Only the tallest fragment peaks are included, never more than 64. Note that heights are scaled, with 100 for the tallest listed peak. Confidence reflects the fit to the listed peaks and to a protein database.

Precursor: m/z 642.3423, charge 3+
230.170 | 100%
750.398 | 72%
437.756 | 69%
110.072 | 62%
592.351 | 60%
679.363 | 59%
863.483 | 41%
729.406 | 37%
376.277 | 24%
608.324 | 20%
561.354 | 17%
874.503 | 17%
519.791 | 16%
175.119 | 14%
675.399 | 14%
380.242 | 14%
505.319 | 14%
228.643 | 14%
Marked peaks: y1 (376.277), y2 (505.319), y3 (592.351), y4 (729.406), b3 (608.324), b4 (679.363), b5 (750.398), b6 (863.483), immonium H (110.072), whole tag (230.170)
Candidate: [+229.1629]-NTYAALSVM[+15.9949]HSEK[+229.1629], very high, 99%
Modified residues: a TMT 6/10/11-plex tag on the N-terminus, oxidation on M9 and a TMT 6/10/11-plex tag on K13 | Formula: C78[13C]8H139N19[15N]2O26S | Calculated monoisotopic mass: 1924.0130 Da | Precursor mass error: -4.1 ppm | Matched intensity: 74% | Precursor neutral mass: 1924.005 Da | Residues whose order the peaks leave open: N1-Y3, S7-M9

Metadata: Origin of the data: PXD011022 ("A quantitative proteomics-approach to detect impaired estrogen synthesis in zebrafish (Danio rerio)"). Species of origin: Danio rerio. Sample details: material: liver; time: 21 days exposure. The peptides result from digestion with trypsin. MS/MS acquired on Q Exactive.